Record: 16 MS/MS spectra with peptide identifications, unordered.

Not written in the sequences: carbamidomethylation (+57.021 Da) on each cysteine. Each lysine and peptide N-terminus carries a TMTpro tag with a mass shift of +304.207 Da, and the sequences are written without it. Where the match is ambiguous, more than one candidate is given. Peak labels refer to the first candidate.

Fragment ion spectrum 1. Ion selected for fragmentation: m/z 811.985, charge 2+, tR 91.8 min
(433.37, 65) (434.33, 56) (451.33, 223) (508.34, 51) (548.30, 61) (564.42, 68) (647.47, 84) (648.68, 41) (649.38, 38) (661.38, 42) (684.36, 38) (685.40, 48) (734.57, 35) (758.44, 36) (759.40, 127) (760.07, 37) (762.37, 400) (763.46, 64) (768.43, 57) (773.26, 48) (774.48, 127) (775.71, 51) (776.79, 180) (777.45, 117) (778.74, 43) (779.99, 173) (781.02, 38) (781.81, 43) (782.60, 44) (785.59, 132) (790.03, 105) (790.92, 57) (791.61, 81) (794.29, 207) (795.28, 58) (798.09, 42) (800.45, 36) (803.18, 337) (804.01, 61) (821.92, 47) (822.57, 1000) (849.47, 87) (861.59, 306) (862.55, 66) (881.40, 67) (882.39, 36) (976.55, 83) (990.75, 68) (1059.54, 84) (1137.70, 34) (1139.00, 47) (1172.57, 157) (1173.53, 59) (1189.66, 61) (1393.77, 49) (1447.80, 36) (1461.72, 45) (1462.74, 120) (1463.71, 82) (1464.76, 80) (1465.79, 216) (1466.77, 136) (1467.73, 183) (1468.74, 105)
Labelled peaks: y1 +K at 451.33, y2 +L at 564.42, y4 +PL at 774.48, y5 +S at 861.59, y6 +D at 976.55, y8 +NV at 1189.66, b2 +EN at 548.30, b3 +V at 647.47, b4 +D at 762.37, b5 +S at 849.47, b7 +PL at 1059.54, b8 +L at 1172.57, y1-H2O at 433.37, precursor-H2O++ at 803.18, b4 M+1 at 763.46, y5 M+1 at 862.55, b8 M+1 at 1173.53
Candidates:
1) ENVDSPLLK: 0.99
Mods: only the fixed ones
Elemental formula: C60[13C]14H125N13[15N]4O22
Matched intensity: 34%
From protein: G2 and S phase-expressed protein 1 (GTSE1, Q9NYZ3)
Order not shown by the fragments: P6-L7

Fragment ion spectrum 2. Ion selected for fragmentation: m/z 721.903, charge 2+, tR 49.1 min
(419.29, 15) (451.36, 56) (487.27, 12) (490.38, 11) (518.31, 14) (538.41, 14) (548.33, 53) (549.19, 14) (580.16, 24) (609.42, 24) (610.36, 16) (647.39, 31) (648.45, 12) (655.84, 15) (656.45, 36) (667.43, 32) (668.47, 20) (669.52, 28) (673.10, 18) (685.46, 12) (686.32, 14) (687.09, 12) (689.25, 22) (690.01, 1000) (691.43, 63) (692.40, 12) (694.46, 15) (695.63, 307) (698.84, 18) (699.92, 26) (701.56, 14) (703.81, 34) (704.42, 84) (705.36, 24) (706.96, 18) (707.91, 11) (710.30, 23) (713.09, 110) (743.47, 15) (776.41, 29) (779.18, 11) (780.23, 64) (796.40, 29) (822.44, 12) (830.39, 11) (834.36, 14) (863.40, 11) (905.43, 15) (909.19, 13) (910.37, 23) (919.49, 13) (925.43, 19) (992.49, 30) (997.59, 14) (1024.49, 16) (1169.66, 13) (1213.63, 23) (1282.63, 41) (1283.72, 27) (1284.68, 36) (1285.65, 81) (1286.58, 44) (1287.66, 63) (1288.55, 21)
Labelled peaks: y1 +K at 451.36, y3 +SE at 667.43, y4 +E at 796.40, b3 +NVE at 647.39, b4 +E at 776.41, b6 +SE at 992.49, precursor-H2O++ at 713.09, b3 M+1 at 648.45
Candidates:
1) NVEESEK: 0.90
Mods: only the fixed ones
Elemental formula: C49[13C]14H105N11[15N]4O22
Matched intensity: 11%
From protein: Zinc finger protein 106 (ZNF106, Q9H2Y7)
Order not shown by the fragments: N1-E3, S5-E6

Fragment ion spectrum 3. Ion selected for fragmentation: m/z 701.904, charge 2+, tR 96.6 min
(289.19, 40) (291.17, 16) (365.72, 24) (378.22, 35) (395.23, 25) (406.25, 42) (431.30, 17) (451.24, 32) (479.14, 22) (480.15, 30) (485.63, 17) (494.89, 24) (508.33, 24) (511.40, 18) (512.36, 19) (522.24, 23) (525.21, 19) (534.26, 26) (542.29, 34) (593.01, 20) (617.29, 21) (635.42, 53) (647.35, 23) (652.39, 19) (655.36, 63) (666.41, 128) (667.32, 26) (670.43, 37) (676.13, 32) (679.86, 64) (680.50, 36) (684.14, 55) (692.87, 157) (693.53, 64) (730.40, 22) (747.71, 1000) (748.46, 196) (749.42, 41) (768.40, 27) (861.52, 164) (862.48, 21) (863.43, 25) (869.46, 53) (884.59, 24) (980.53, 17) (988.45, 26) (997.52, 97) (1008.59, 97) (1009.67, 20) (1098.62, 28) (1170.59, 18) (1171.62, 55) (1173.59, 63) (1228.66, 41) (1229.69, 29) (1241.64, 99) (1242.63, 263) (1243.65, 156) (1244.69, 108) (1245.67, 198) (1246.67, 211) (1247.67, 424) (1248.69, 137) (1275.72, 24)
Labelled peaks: y3 +YGR at 395.23, y4 +F at 542.29, y5 +L at 655.36, y6 +I at 768.40, y7 +T at 869.46, y8 +Q at 997.52, b1 +T at 406.25, b2 +Q at 534.26, b3 +T at 635.42, b4 +I at 748.46, b5 +L at 861.52, b6 +F at 1008.59, b7 +Y at 1171.62, b8 +G at 1228.66, y4-NH3 at 525.21, b3-H2O at 617.29, b4-H2O at 730.40, precursor-H2O++ at 692.87, b4 M+1 at 749.42, b5 M+1 at 862.48, b6 M+1 at 1009.67, b8 M+1 at 1229.69
Candidates:
1) TQTILFYGR: 0.99
Mods: only the fixed ones
Elemental formula: C59[13C]7H104N14[15N]2O17
Matched intensity: 26%
From protein: Serpin B12 (SERPINB12, Q96P63)
Order not shown by the fragments: none

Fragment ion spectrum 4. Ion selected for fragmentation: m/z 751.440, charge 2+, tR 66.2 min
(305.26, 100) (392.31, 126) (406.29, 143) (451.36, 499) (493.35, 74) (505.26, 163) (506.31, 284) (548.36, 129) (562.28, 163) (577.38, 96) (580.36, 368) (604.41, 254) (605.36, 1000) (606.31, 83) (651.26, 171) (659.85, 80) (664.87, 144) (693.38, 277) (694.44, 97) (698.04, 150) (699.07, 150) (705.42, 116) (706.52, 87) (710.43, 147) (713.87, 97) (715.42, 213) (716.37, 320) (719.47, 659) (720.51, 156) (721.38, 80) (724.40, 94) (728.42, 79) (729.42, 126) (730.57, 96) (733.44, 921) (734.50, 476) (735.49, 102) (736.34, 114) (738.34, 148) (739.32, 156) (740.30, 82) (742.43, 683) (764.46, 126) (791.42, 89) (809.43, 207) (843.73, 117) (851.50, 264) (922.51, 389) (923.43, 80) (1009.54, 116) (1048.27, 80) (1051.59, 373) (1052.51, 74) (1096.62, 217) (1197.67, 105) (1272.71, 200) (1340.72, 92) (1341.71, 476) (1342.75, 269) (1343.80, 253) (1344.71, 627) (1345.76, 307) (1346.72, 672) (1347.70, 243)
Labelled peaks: y1 +K at 451.36, y3 +LE at 693.38, y4 +A at 764.46, y5 +S at 851.50, y6 +A at 922.51, y7 +S at 1009.54, y7++ at 505.26, y8 +S at 1096.62, b1 +T at 406.29, b2 +S at 493.35, b4 +SA at 651.26, b5 +S at 738.34, b6 +A at 809.43, b8 +LE at 1051.59, b3-H2O at 562.28, b6-H2O at 791.42, a5 at 710.43, y2 or b3 at 580.36, precursor-H2O++ at 742.43, y3 M+1 at 694.44, y6 M+1 at 923.43, b8 M+1 at 1052.51
Candidates:
1) TSSASALEK: 0.99
Mods: only the fixed ones
Elemental formula: C52[13C]14H114N12[15N]4O22
Matched intensity: 33%
From protein: Histone-lysine N-methyltransferase SETDB1 (SETDB1, Q15047)
Order not shown by the fragments: L7-E8

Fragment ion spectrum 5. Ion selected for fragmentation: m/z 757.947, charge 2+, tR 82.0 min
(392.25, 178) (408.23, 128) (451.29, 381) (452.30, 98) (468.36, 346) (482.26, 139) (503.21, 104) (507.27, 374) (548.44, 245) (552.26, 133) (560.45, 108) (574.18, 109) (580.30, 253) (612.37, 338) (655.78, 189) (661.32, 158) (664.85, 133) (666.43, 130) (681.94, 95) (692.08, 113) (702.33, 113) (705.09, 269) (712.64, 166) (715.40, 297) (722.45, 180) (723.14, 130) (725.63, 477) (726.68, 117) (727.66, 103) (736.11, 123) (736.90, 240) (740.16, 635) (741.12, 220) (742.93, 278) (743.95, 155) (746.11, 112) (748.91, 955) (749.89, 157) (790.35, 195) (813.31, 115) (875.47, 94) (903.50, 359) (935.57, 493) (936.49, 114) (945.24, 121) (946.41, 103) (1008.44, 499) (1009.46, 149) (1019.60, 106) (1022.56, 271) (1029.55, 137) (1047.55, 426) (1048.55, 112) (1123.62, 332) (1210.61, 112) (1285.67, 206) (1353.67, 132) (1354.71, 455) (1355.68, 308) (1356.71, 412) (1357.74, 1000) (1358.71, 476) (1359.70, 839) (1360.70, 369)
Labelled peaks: y4 at 468.36, y6 +GS at 612.37, y9 +PII at 935.57, y10 +S at 1022.56, y11 +T at 1123.62, b1 +S at 392.25, b3 +TS at 580.30, b5 +PI at 790.35, b6 +I at 903.50, b8 +GS at 1047.55, y4-NH3 at 451.29, b8-H2O at 1029.55, a3 at 552.26, a8 at 1019.60, precursor-H2O++ at 748.91, y4-NH3 M+1 at 452.30, y9 M+1 at 936.49, b8 M+1 at 1048.55
Candidates:
1) STSPIIGSPPVR: 0.99
Mods: only the fixed ones
Elemental formula: C61[13C]7H116N16[15N]2O20
Matched intensity: 32%
From protein: Protein PAT1 homolog 1 (PATL1, Q86TB9)
Order not shown by the fragments: P4-I5, G7-S8, P9-R12

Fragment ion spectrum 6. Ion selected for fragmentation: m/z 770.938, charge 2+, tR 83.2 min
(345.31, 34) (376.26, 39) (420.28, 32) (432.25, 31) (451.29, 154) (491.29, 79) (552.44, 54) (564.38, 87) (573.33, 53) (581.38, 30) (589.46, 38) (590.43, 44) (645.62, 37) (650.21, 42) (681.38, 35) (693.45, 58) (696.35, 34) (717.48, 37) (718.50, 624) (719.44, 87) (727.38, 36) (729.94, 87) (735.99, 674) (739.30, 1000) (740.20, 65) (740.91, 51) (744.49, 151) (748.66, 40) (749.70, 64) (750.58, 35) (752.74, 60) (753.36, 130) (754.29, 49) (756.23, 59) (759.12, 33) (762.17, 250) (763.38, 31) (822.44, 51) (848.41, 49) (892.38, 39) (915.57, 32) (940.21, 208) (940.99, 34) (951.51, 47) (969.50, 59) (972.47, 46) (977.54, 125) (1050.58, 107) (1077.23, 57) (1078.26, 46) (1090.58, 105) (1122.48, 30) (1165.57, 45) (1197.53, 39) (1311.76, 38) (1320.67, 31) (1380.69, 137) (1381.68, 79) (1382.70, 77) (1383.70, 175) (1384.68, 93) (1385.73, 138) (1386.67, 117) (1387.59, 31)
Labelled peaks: y1 +K at 451.29, y2 +I at 564.38, y3 +E at 693.45, y4 +E at 822.44, y5 +E at 951.51, y6 +V at 1050.58, y7 +D at 1165.57, b1 +A at 376.26, b2 +D at 491.29, b3 +V at 590.43, b4 +E at 719.44, b5 +E at 848.41, b6 +E at 977.54, b7 +I at 1090.58, precursor-H2O++ at 762.17
Candidates:
1) ADVEEEIK: 0.99
Mods: only the fixed ones
Elemental formula: C55[13C]14H115N11[15N]4O23
Matched intensity: 20%
From protein: Rab GTPase-binding effector protein 1 (RABEP1, Q15276)
Order not shown by the fragments: none

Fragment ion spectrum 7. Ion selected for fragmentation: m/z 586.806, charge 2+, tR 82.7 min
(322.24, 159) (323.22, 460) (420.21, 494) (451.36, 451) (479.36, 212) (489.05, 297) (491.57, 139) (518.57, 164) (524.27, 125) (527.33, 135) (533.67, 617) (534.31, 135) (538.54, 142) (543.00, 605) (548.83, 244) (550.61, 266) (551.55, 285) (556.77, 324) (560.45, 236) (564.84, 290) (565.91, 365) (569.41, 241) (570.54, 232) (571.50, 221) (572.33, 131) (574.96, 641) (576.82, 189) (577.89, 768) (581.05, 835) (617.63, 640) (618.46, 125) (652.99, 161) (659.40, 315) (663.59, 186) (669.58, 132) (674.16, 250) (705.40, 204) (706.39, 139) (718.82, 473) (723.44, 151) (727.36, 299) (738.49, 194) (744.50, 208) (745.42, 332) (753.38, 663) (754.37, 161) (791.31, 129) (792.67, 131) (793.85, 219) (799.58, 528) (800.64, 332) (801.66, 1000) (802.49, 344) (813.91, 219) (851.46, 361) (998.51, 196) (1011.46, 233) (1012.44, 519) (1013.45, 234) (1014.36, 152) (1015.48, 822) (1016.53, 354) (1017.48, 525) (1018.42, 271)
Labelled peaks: y2 +FR at 322.24, y6 at 753.38, b1 +D at 420.21, b4 +ASC at 738.49, b5 +L at 851.46, b6 +F at 998.51, precursor-H2O++ at 577.89, y6 M+1 at 754.37
Candidates:
1) DASCLFR: 0.90
Mods: only the fixed ones
Elemental formula: C44[13C]7H82N12[15N]2O15S
Matched intensity: 15%
From protein: UDP-N-acetylglucosamine transferase subunit ALG13 (ALG13, Q9NP73)
Order not shown by the fragments: A2-C4

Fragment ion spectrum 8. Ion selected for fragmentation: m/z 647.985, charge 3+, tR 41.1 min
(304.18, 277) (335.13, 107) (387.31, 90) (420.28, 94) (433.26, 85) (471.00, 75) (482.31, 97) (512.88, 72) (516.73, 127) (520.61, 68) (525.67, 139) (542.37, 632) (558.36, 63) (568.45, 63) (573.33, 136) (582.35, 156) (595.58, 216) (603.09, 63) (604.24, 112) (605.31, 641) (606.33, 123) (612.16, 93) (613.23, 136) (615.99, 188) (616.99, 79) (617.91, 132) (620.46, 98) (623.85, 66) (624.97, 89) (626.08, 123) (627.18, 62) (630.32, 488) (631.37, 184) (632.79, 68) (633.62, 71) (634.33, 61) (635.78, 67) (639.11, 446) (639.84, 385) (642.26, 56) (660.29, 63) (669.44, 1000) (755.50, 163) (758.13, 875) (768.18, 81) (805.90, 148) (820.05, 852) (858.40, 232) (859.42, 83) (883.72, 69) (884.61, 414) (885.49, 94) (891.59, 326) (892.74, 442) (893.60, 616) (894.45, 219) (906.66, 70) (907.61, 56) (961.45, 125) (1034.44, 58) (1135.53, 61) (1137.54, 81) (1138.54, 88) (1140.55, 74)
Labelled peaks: y2 +ER at 304.18, y5 +VQE at 660.29, y7 +PT at 858.40, y10++ +YCR at 669.44, b3 +QGD at 605.31, b4 +Y at 768.18, b11++ at 820.05, b12++ +E at 884.61, b7-H2O++ at 582.35, b8-H2O++ at 632.79, y3 or b1 at 433.26, y12++ or b10++ at 755.50, b3 M+1 at 606.33, y7 M+1 at 859.42
Candidates:
1) QGDYCRPTVQEER: 0.95
Mods: only the fixed ones
Elemental formula: C74[13C]7H129N23[15N]2O28S
Matched intensity: 34%
From protein: DNA mismatch repair protein Msh3 (MSH3, P20585)
Order not shown by the fragments: Q1-D3, C5-R6, P7-T8, V9-E11

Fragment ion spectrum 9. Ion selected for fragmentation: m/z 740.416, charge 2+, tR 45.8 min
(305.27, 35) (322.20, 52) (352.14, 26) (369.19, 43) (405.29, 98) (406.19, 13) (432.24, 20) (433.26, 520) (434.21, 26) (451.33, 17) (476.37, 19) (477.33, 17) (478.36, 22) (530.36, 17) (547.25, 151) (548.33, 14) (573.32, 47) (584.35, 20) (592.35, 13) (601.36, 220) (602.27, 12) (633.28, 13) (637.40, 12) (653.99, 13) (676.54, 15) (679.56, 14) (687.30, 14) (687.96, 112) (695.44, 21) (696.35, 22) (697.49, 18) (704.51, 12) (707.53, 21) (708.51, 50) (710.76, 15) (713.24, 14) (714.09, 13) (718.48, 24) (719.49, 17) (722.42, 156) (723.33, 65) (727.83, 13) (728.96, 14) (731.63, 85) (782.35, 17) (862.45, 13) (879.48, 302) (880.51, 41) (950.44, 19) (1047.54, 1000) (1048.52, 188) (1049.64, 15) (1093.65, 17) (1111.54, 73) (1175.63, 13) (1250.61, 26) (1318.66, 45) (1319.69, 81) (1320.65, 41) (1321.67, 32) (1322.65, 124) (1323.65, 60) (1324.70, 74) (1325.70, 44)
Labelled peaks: y3 +PPR at 369.19, y8 at 879.48, y10 +PA at 1047.54, b1 +Q at 433.26, b3 +PA at 601.36, b8 at 1111.54, y3-NH3 at 352.14, a1 at 405.29, a3 at 573.32, precursor-H2O++ at 731.63, b1 M+1 at 434.21, b3 M+1 at 602.27, y8 M+1 at 880.51, y10 M+1 at 1048.52
Candidates:
1) QPAPPTSQPPR: 0.98
Mods: only the fixed ones
Elemental formula: C59[13C]7H107N17[15N]2O19
Matched intensity: 61%
From protein: MAPK regulated corepressor interacting protein 2 (MCRIP2, Q9BUT9)
Order not shown by the fragments: P2-A3, P4-Q8, P9-R11

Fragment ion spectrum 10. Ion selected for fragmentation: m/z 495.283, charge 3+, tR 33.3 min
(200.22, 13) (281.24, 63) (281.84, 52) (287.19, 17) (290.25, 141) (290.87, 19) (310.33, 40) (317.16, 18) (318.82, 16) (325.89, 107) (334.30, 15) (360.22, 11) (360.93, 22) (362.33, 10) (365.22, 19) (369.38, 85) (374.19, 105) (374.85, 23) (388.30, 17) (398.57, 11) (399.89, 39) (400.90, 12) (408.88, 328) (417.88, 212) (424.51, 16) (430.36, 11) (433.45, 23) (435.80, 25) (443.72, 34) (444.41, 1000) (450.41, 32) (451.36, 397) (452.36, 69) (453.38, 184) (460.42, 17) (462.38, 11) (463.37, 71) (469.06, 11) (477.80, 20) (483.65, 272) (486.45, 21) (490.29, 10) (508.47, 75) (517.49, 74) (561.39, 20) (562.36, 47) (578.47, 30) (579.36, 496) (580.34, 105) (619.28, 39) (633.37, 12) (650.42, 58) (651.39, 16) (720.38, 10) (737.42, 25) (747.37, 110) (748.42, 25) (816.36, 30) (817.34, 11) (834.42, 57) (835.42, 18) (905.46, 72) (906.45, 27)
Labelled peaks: y1 +K at 451.36, y2 +Q at 579.36, y2++ at 290.25, y3 +A at 650.42, y3++ at 325.89, y4 +S at 737.42, y4++ at 369.38, b3 +GQE at 619.28, b4 +Q at 747.37, b4++ at 374.19, b5 +S at 834.42, b5++ at 417.88, b6 +A at 905.46, b6++ at 453.38, b7++ +Q at 517.49, b5-H2O at 816.36, b5-H2O++ at 408.88, b6-H2O++ at 444.41, y1 M+1 at 452.36, y2 M+1 at 580.34, y3 M+1 at 651.39, b4 M+1 at 748.42, b5 M+1 at 835.42, b6 M+1 at 906.45
Candidates:
1) GQEQSAQK: 0.99
Mods: only the fixed ones
Elemental formula: C50[13C]14H108N14[15N]4O21
Matched intensity: 76%
From protein: SEC23-interacting protein (SEC23IP, Q9Y6Y8)
Order not shown by the fragments: G1-E3

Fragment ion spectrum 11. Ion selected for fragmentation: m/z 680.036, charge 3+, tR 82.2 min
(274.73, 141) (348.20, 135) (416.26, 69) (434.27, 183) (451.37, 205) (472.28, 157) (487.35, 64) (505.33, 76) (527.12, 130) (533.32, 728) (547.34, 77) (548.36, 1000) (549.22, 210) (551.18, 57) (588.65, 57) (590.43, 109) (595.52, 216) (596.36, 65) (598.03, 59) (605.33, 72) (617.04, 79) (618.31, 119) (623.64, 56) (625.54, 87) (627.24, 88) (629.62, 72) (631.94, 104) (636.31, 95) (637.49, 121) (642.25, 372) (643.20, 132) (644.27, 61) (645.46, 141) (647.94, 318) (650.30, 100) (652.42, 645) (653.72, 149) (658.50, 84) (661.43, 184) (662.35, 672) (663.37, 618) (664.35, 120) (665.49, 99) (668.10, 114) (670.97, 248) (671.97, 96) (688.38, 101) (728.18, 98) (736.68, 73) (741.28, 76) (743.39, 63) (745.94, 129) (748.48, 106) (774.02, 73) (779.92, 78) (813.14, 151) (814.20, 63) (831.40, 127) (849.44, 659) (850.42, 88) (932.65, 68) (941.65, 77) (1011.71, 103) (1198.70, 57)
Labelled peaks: y1 +K at 451.37, y2 +P at 548.36, y2++ at 274.73, y3 +D at 663.37, y8++ at 595.52, b3 +GEV at 590.43, b4 +A at 661.43, b5 +S at 748.48, b6 +T at 849.44, b10++ at 631.94, b11++ +L at 688.38, b12++ +D at 745.94, y1-NH3 at 434.27, b6-H2O at 831.40, y2 M+1 at 549.22, y3 M+1 at 664.35, b6 M+1 at 850.42
Candidates:
1) GEVASTPSDNLDPK: 0.99
Mods: only the fixed ones
Elemental formula: C75[13C]14H146N18[15N]4O31
Matched intensity: 39%
From protein: E3 ubiquitin-protein ligase RNF8 (RNF8, O76064)
Order not shown by the fragments: G1-V3, P7-N10

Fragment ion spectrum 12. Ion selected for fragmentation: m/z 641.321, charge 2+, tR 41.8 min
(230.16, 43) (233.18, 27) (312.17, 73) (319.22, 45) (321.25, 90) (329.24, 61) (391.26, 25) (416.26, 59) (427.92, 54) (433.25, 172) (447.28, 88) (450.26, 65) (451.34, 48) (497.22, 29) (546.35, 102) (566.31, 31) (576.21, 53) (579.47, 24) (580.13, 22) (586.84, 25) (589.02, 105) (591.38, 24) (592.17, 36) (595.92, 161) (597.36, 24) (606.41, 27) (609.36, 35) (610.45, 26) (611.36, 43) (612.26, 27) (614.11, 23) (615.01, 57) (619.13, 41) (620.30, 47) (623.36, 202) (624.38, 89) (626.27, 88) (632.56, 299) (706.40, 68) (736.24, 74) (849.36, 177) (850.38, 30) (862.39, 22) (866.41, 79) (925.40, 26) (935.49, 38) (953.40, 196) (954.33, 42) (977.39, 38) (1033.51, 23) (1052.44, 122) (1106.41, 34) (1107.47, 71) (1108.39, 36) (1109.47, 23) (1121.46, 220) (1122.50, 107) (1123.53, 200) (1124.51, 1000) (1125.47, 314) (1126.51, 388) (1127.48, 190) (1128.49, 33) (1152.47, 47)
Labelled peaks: y3 +PGR at 329.24, y5 +CS at 576.21, y6 +C at 736.24, y7 +L at 849.36, b1 +Q at 433.25, b2 +L at 546.35, b3 +C at 706.40, b4 +C at 866.41, b5 +S at 953.40, b7 +PG at 1107.47, y3-NH3 at 312.17, b5-H2O at 935.49, b6-NH3 at 1033.51, a5 at 925.40, precursor-H2O++ at 632.56, y7 M+1 at 850.38, b5 M+1 at 954.33, b7 M+1 at 1108.39
Candidates:
1) QLCCSPGR: 0.99
Mods: only the fixed ones
Elemental formula: C45[13C]7H89N15[15N]2O16S2
Matched intensity: 27%
From protein: E3 ISG15--protein ligase HERC5 (HERC5, Q9UII4)
Order not shown by the fragments: P6-G7

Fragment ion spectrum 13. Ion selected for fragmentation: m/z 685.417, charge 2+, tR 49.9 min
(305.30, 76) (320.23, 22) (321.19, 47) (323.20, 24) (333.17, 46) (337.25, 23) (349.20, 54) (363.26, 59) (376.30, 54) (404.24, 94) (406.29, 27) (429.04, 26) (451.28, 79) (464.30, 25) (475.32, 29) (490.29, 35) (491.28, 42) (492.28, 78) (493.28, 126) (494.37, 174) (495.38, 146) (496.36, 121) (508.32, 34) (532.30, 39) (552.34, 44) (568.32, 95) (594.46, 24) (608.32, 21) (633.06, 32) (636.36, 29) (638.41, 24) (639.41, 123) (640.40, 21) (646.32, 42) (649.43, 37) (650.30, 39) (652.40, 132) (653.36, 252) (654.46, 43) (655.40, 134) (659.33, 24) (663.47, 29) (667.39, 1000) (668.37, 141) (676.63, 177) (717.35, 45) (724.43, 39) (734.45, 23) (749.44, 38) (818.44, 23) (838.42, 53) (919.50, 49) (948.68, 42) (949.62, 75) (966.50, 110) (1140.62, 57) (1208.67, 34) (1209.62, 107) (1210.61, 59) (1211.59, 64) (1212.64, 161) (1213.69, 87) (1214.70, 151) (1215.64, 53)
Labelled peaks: y1 +K at 451.28, y2 +T at 552.34, y3 +T at 653.36, y4 +A at 724.43, y5 +N at 838.42, y6 +Q at 966.50, b1 +V at 404.24, b2 +Q at 532.30, b3 +N at 646.32, b4 +A at 717.35, b5 +T at 818.44, b6 +T at 919.50, y3-NH3 at 636.36, a1 at 376.30, precursor-H2O++ at 676.63, y3 M+1 at 654.46
Candidates:
1) VQNATTK: 0.99
Mods: only the fixed ones
Elemental formula: C47[13C]14H106N12[15N]4O18
Matched intensity: 22%
From protein: Melanoma-associated antigen D1 (MAGED1, Q9Y5V3)
Order not shown by the fragments: none

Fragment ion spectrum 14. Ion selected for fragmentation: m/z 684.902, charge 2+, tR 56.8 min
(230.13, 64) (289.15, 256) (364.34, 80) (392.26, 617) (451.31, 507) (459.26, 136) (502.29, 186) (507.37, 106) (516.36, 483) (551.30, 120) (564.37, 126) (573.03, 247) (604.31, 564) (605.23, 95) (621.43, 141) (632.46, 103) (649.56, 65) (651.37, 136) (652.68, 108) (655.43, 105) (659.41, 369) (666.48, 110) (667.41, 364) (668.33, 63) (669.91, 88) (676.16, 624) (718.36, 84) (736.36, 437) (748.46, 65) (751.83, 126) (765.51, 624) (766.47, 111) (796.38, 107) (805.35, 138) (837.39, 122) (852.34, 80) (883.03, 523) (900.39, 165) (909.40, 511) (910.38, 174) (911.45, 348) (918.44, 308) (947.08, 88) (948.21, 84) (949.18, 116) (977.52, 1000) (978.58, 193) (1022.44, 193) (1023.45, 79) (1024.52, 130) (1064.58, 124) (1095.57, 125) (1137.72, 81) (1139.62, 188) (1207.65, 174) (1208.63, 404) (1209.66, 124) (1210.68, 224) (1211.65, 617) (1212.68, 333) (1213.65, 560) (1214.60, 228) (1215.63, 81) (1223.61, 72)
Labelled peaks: y1 +K at 451.31, y2 +I at 564.37, y3 +S at 651.37, y4 +N at 765.51, y6 +PD at 977.52, b1 +S at 392.26, b3 +PD at 604.31, b4 +N at 718.36, b5 +S at 805.35, b6 +I at 918.44, y4-NH3 at 748.46, b6-H2O at 900.39, a1 at 364.34, precursor-H2O++ at 676.16, b3 M+1 at 605.23, y4 M+1 at 766.47, y6 M+1 at 978.58
Candidates:
1) SPDNSIK: 0.98
Mods: only the fixed ones
Elemental formula: C47[13C]14H103N11[15N]4O19
Matched intensity: 36%
From protein: REST corepressor 1 (RCOR1, Q9UKL0)
Order not shown by the fragments: P2-D3

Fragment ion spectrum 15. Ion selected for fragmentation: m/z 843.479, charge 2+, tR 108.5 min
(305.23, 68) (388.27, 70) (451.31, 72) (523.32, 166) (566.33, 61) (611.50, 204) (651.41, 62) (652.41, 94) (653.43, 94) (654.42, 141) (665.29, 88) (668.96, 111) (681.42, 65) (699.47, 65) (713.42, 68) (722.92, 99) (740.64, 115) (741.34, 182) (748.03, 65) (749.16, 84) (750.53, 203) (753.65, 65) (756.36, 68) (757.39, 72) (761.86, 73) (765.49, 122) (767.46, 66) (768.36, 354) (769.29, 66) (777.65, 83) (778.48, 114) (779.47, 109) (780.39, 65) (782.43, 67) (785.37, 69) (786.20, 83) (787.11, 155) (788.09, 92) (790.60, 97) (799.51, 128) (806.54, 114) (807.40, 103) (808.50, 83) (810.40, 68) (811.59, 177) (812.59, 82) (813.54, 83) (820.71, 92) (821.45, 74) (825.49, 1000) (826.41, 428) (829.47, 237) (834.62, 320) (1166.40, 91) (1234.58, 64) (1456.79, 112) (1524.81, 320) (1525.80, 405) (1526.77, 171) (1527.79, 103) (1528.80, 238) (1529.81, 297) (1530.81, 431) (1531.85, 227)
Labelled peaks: y1 +K at 451.31, y3 +LT at 665.29, b3 +QMS at 651.41, precursor-H2O++ at 834.62
Candidates:
1) QMSQQNLTK: 0.90
Mods: only the fixed ones
Elemental formula: C59[13C]14H126N16[15N]4O22S
Matched intensity: 6%
From protein: Adenomatous polyposis coli protein (APC, P25054)
Order not shown by the fragments: Q1-S3, Q4-N6, L7-T8

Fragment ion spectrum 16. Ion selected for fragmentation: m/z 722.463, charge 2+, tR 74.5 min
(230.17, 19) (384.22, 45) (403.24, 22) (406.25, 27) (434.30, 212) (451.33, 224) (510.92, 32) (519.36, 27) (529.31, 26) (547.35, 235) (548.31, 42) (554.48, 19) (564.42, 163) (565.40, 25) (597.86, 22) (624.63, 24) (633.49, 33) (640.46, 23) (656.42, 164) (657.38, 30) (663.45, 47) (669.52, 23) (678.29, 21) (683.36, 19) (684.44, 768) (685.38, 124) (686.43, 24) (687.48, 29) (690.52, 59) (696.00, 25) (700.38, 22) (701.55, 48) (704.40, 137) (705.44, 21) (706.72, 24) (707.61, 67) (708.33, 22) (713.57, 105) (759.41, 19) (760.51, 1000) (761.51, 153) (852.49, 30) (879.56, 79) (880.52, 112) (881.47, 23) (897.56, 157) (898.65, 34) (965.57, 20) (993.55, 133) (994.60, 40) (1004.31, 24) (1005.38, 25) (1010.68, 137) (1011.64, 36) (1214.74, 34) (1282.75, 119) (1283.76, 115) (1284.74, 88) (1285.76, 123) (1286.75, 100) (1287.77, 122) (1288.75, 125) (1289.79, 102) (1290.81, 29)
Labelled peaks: y1 +K at 451.33, y2 +L at 564.42, y3 +V at 663.45, y4 +P at 760.51, y5 +H at 897.56, y6 +L at 1010.68, b1 +E at 434.30, b2 +L at 547.35, b3 +H at 684.44, b5 +PV at 880.52, b6 +L at 993.55, y5-H2O at 879.56, b2-H2O at 529.31, a1 at 406.25, a2 at 519.36, a3 at 656.42, a5 at 852.49, precursor-H2O++ at 713.57, b2 M+1 at 548.31, y2 M+1 at 565.40, b3 M+1 at 685.38, y4 M+1 at 761.51, b5 M+1 at 881.47, y5 M+1 at 898.65, b6 M+1 at 994.60, y6 M+1 at 1011.64
Candidates:
1) ELHPVLK: 0.99
Mods: only the fixed ones
Elemental formula: C55[13C]14H116N12[15N]4O16
Matched intensity: 69%
From protein: Filaggrin-2 (FLG2, Q5D862)
Order not shown by the fragments: none

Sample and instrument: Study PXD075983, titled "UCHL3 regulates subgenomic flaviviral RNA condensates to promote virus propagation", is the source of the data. Species sampled: Homo sapiens. Biotin-labelled proteins captured on streptavidin magnetic beads, eluted by boiling, digested, TMT labelled, peptides fractionated; LC-MS/MS on Q Exactive Orbitrap. Proteins were subjected to digestion with trypsin. Instrument: Q Exactive HF; fragmentation: CID. The fragment scans are low resolution (about ±0.5 m/z).